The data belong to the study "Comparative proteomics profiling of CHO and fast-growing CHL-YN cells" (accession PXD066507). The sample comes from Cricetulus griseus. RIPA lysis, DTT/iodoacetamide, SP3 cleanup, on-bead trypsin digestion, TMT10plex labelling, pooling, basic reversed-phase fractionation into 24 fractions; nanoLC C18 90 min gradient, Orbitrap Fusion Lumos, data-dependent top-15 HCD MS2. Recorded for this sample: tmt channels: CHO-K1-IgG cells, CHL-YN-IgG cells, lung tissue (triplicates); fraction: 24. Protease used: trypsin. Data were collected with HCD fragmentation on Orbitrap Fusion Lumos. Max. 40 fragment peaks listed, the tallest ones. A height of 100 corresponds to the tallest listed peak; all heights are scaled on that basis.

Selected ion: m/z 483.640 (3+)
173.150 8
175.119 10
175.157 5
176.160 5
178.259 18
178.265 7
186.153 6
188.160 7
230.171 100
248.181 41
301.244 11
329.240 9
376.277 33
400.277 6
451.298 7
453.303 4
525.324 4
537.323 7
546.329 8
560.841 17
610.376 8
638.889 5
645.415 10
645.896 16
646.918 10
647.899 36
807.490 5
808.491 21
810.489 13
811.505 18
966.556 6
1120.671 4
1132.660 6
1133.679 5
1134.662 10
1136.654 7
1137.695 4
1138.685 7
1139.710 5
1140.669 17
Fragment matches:
* 230.171 = whole tag
* 301.244 = a1
* 329.240 = b1
* 376.277 = y1
* 400.277 = b2
* 525.324 = y6++
* 537.323 = b7++
* 560.841 = y7++
* 1120.671 = y7
Top candidate: [TMT6plex]-VASGGK[TMT6plex]DK[TMT6plex] [very strong, 99%]
Molecular formula: C55[13C]12H116N13[15N]3O18
Calculated monoisotopic mass: 1447.8967 Da
Cleavages seen: 3 of 7
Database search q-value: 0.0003
Precursor neutral mass: 1447.898 Da